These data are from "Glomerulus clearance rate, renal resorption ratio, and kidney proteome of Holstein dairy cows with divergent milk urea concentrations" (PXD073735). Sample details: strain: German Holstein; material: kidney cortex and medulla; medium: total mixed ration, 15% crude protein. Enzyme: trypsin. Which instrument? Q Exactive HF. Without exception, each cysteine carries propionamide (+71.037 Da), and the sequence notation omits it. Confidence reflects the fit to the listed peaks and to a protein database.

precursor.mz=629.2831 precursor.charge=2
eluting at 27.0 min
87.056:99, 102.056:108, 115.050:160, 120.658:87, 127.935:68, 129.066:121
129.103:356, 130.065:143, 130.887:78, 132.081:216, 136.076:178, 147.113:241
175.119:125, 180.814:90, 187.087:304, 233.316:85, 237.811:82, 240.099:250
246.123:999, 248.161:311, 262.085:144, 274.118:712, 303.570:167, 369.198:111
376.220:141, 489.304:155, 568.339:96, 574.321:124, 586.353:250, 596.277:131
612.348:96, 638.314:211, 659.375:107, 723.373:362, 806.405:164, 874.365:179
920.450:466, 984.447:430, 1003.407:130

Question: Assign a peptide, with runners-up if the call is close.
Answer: SWNM(ox)SM(ox)LQTK - 99%

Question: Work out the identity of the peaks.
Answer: immonium N = 87.056 | y1-H2O+ = 129.103 | y1+ = 147.113 | a2+ = 246.123 | y2+ = 248.161 | internal NM(ox) = 262.085 | b2+ = 274.118 | y3+ = 376.220 | y4+ = 489.304 | y6-CH4SO+ = 659.375 | y6+ = 723.373 | y7-CH4SO+ = 806.405 | y8-CH4SO+ = 920.450 | y8+ = 984.447

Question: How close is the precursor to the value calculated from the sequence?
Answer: Compared with the calculated m/z (629.2837), the error amounts to -1.0 ppm.

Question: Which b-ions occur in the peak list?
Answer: b2.

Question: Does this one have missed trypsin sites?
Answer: No site was missed.